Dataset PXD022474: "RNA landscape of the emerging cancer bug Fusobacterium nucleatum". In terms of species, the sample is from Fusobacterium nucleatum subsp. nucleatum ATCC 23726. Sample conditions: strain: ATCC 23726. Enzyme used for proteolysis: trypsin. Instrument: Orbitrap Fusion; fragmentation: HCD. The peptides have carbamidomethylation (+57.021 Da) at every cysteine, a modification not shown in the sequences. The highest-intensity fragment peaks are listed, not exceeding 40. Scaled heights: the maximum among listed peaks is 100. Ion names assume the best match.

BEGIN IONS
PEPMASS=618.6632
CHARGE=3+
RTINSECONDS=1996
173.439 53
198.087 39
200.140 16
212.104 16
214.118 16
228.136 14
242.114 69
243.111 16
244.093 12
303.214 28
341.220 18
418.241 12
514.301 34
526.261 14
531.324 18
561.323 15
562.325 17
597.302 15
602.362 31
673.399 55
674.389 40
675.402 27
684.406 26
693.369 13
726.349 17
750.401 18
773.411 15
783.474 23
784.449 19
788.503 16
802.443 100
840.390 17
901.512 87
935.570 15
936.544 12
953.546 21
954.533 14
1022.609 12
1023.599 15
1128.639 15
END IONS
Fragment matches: {"303.214": "y2 +RK", "418.241": "y3 +D", "531.324": "y4 +I", "602.362": "y5 +A", "673.399": "y6 +A", "802.443": "y7 +E", "901.512": "y8 +V", "1128.639": "y10 +NI", "693.369": "y13²⁺ +GAE", "750.401": "y14²⁺ +N", "242.114": "b2 +[Delta:H(2)C(2)]-TN", "526.261": "b5 +ING", "597.302": "b6 +A", "726.349": "b7 +E", "840.390": "b8 +N", "514.301": "y4-NH3", "214.118": "a2", "200.140": "internal-NI-CO", "228.136": "internal-NI", "243.111": "internal-NGA", "244.093": "internal-EN"}
Sequence: [Delta:H(2)C(2)]-TNINGAENIVEAAIDRK [90%]
Mods: an acetaldehyde adduct on the N-terminus; Calculated monoisotopic mass: 1852.9643 Da; Explained intensity: 60%; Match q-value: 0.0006; Source protein: UDP-N-acetylglucosamine 4,6-dehydratase (pseB, D5RFG3); Location: 107-123; Species: Fusobacterium nucleatum; Measured neutral mass: 1852.968 Da; Residues the ladder does not order: T1-N2, R16-K17